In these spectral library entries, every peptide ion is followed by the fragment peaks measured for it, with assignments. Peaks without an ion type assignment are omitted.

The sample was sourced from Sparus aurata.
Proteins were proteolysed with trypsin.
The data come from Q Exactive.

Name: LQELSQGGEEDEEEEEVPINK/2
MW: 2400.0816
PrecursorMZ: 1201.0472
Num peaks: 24
225.122 7 b2-NH3
242.148 23 b2
258.107 8 internal QE
259.090 3 internal EE
261.154 24 y2
325.185 7 internal PIN
343.196 4 a3
354.164 5 b3-NH3
371.190 27 b3
374.238 5 y3
454.263 4 y4-NH3
471.290 100 y4
484.273 7 b4
570.357 12 y5
828.436 4 y7
1086.520 4 y9
1330.603 3 y11
1645.694 4 y14
1646.692 5 y14 isotope
1702.722 12 y15
1703.715 14 y15 isotope
1813.760 5 y16-NH3
1917.800 8 y17
1918.806 10 y17 isotope
ID confidence: 0.99

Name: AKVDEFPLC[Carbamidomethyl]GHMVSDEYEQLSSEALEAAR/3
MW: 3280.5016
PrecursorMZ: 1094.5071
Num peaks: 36
281.196 9 b3-H2O
299.206 15 b3
317.192 19 y3
414.233 12 b4
446.234 11 y4
543.275 10 b5
559.320 10 y5
627.798 14 b11^2
630.355 23 y6
690.343 30 b6
696.292 9 internal PLC[Carbamidomethyl]GHM
759.398 13 y7
843.881 11 b15^2
846.428 38 y8
908.401 10 b16^2
933.459 100 y9
1046.544 50 y10
1054.453 11 b18^2
1054.956 16 b18^2 isotope
1118.478 11 b19^2
1118.985 18 b19^2 isotope
1157.580 9 y11-NH3
1174.601 33 y11
1288.078 10 y23-NH3^2
1296.584 34 y23^2
1303.645 26 y12
1370.118 11 y24^2
1466.703 22 y13
1492.153 11 y26^2
1541.686 11 y27^2
1542.186 25 y27^2 isotope
1595.747 15 y14
1710.768 11 y15
1797.805 35 y16
1896.877 15 y17
2027.921 11 y18
ID confidence: 0.99